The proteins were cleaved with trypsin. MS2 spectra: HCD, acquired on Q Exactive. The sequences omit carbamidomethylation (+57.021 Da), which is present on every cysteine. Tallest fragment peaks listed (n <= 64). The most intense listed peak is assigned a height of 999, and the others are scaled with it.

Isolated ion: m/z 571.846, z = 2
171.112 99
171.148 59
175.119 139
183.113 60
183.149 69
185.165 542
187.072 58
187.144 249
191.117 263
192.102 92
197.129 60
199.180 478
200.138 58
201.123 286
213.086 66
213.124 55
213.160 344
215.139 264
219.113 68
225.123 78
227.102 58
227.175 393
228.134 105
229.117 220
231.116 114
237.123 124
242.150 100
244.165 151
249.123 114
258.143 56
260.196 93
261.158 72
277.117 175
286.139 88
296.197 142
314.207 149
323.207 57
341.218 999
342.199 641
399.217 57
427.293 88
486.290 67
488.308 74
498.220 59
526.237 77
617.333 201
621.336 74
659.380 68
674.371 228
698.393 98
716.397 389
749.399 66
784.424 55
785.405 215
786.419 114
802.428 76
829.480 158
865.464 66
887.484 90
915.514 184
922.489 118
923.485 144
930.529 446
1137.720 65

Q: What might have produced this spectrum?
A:
1. VLTIVFEPPK, probability 0.99

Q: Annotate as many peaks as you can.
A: {"185.165": "a2", "213.160": "b2", "244.165": "y2", "296.197": "b3-H2O", "314.207": "b3", "323.207": "y3-H2O", "341.218": "y3", "427.293": "b4", "617.333": "y5", "698.393": "y6-H2O", "716.397": "y6", "829.480": "y7", "930.529": "y8"}

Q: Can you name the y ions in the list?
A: y2, y3, y5, y6, y7 and y8.